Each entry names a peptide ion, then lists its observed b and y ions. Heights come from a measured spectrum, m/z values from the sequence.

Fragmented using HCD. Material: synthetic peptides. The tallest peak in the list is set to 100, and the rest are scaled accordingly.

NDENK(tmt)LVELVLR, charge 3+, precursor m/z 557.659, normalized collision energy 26
175.119 13 y1
230.077 26 b2
288.203 4 y2
359.120 9 b3
387.271 4 y3
415.714 61 b5 2+
472.256 13 b6 2+
473.163 4 b4
500.355 22 y4
521.790 9 b7 2+
599.908 9 y8 2+
629.398 100 y5
656.929 26 y9 2+
721.451 26 y10 2+
728.466 61 y6
778.964 9 y11 2+
841.551 30 y7
943.505 4 b6

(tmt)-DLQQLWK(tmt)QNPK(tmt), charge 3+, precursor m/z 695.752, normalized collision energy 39
345.197 93 b1
376.276 47 y1
458.281 22 b2
473.328 100 y2
536.848 8 y5 2+
586.340 28 b3
587.371 18 y3
629.887 12 y6 2+
685.913 17 b7 2+
714.398 33 b4
749.943 7 b8 2+
750.459 9 y8 2+
806.964 16 b9 2+
814.488 3 y9 2+
827.482 24 b5
871.030 5 y10 2+
1013.562 7 b6
1072.688 4 y5

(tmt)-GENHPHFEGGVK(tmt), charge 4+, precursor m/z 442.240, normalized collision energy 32
238.176 2 y2 2+
301.154 2 b6 3+
334.172 6 b4 2+
350.177 2 b7 3+
376.276 100 y1
382.698 2 b5 2+
393.191 5 b8 3+
412.198 10 b9 3+
416.234 3 b2
431.205 4 b10 3+
451.228 37 b6 2+
475.344 8 y2
501.782 1 y7 2+
524.762 10 b7 2+
530.277 10 b3
532.366 6 y3
550.309 2 y8 2+
589.283 8 b8 2+
589.387 14 y4
617.794 14 b9 2+
646.305 41 b10 2+
667.336 26 b4
718.430 2 y5
865.498 2 y6

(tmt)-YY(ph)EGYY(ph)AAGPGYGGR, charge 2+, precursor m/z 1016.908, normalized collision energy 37
175.119 61 y1
232.140 22 y2
289.162 42 y3
393.234 100 b1
452.225 26 y4
509.247 20 y5
606.299 77 y6
636.263 49 b2
663.321 85 y7
734.358 42 y8
765.306 43 b3
805.395 57 y9
822.327 24 b4
985.391 45 b5
1048.425 10 y10
1211.488 10 y11
1228.420 26 b6
1268.510 31 y12
1370.495 8 b8
1427.516 21 b9
1640.582 12 y14

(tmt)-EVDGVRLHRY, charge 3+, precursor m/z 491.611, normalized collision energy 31
182.081 4 y1
294.666 2 y4 2+
338.182 3 y2
359.213 5 b1
422.251 2 y6 2+
443.253 7 b6 2+
450.762 100 y7 2+
458.281 5 b2
475.241 8 y3
499.795 3 b7 2+
557.809 6 y9 2+
568.325 20 b8 2+
573.308 71 b3
588.325 12 y4
630.330 14 b4
729.398 4 b5

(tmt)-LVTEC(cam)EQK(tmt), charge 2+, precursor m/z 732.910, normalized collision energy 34
343.254 100 b1
376.276 41 y1
442.323 61 b2
504.334 52 y2
543.370 27 b3
672.413 27 b4
793.408 45 y4
832.444 15 b5
922.450 25 y5
961.486 36 b6
1023.498 68 y6
1089.545 12 b7
1122.566 54 y7